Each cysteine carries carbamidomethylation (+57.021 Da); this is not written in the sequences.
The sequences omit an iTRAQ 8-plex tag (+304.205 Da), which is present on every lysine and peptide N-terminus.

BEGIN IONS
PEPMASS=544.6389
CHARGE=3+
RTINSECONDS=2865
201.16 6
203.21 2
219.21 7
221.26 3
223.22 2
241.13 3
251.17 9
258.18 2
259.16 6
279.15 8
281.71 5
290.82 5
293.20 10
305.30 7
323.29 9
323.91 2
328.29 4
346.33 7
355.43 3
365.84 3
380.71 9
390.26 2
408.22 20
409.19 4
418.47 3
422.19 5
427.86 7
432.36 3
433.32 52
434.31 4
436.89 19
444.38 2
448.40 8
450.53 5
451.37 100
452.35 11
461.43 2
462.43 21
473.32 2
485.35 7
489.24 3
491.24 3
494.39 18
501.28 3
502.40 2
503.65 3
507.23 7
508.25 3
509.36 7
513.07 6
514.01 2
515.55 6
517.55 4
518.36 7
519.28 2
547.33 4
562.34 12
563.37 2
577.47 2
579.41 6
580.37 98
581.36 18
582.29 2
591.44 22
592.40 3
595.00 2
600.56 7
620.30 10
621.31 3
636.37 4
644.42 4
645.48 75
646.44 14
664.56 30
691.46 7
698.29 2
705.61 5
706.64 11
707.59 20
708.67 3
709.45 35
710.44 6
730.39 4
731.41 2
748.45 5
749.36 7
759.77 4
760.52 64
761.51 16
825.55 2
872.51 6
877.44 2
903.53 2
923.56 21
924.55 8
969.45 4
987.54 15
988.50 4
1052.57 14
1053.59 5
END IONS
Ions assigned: 323.29 [b3^2], 380.71 [b4^2], 433.32 [b1], 436.89 [y4^2], 451.37 [y1], 452.35 [y1 iso1], 462.43 [b5^2], 494.39 [y5^2], 562.34 [y2-H2O], 580.37 [y2], 581.36 [y2 iso1], 591.44 [b7^2 or y7-H2O^2], 645.48 [b3], 646.44 [b3 iso1], 691.46 [y3-H2O], 709.45 [y3], 710.44 [y3 iso1], 760.52 [b4], 761.51 [b4 iso1], 872.51 [y4], 923.56 [b5], 924.55 [b5 iso1], 987.54 [y5], 988.50 [y5 iso1], 1052.57 [b6], 1053.59 [b6 iso1]
Match: QLVDYEEK
P(correct): 0.99
PTMs: only the fixed ones
Formula: C59[13C]14H118N16[15N]2O23
Monoisotopic mass: 1630.9028 Da
Bond coverage: 6 of 7
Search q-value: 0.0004
Source protein: Vacuolar protein sorting-associated protein 53 homolog (Vps53, A6HGU5)
Location: 294-301
Neutral mass: 1630.895 Da

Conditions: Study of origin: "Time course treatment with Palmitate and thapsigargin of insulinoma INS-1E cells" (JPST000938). The sample analysed here came from Rattus rattus. Conditions of this sample: material: INS-1E insulinoma cells; strain: INS-1E. Peptides were produced with trypsin as the protease. Instrument: LTQ Orbitrap Velos; fragmentation: CID. The fragment scans are low resolution (about ±0.5 m/z).